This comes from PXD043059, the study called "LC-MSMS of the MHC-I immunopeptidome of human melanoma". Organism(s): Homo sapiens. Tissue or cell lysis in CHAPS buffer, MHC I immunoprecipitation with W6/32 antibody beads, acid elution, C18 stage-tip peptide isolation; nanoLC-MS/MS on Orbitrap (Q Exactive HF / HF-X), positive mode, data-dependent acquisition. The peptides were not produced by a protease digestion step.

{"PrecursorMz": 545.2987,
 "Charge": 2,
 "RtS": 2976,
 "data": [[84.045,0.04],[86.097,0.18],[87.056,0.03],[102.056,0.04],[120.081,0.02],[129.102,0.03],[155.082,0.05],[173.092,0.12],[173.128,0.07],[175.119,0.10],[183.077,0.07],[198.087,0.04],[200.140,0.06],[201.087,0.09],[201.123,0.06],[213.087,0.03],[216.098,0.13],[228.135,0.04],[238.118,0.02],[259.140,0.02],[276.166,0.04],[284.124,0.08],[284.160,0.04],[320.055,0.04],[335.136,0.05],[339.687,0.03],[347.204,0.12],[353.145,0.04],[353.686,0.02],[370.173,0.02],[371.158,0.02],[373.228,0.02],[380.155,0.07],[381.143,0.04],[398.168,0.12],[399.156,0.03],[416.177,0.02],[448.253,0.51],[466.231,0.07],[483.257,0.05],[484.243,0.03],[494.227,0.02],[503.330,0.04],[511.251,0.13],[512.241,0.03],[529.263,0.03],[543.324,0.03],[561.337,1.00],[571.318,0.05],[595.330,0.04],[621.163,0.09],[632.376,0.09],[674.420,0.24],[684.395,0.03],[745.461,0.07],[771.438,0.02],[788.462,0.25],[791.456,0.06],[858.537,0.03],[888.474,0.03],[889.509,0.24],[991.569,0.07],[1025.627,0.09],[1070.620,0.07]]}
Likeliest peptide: EATNILTATR
Estimated confidence: 99%
Next best: nothing close
Monoisotopic mass: 1088.5826 Da
Error: +0.2 ppm
Intensity explained: 70%
Backbone bonds with an ion: 8 of 9
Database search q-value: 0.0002
Species: Homo sapiens
Annotated peaks: 84.045 imm(E-H2O); 86.097 imm(L/I); 87.056 imm(N); 102.056 a1; 173.092 a2; 175.119 y1; 183.077 b2-H2O; 198.087 internal-TN-H2O; 200.140 internal-NI-CO; 201.087 b2; 216.098 internal-TN; 228.135 internal-NI; 259.140 y2-NH3; 276.166 y2; 284.124 b3-H2O; 347.204 y3; 398.168 b4-H2O; 399.156 b4-NH3; 416.177 b4; 448.253 y4; 511.251 b5-H2O; 529.263 b5; 543.324 y5-H2O; 561.337 y5; 674.420 y6; 771.438 y7-NH3; 788.462 y7; 889.509 y8